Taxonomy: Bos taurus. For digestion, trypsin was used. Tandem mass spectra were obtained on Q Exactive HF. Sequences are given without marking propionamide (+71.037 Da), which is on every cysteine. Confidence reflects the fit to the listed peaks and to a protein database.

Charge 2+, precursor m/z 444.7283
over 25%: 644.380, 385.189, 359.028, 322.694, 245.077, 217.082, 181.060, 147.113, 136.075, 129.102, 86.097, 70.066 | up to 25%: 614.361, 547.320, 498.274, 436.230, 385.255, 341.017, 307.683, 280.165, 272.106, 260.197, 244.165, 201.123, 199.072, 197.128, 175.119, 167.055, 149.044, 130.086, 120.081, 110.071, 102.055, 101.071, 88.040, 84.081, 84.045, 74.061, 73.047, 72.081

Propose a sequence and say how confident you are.
DEPCLLK
ID confidence: highly likely

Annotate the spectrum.
147.113 -> y(1), 260.197 -> y(2), 644.380 -> y(5), 322.694 -> y(5)++, 245.077 -> b(2), 129.102 -> y(1)-H2O, 130.086 -> y(1)-NH3, 88.040 -> a(1), 217.082 -> a(2), 272.106 -> int(PC), 385.189 -> int(PCL), 498.274 -> int(PCLL), 70.066 -> imm P, 84.045 -> imm E-H2O, 84.081 -> imm K-NH3, 86.097 -> imm L/I, 102.055 -> imm E

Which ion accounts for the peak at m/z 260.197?
The ion y(2) accounts for m/z 260.197: the last 2 residues (LK), charge 1+.

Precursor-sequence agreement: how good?
Using the theoretical m/z of 444.7284, one obtains an error of -0.2 ppm.

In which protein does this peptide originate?
Filamin B (FLNB, E1BKX7), residues 1980 to 1986.

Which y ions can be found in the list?
y1, y2 and y5.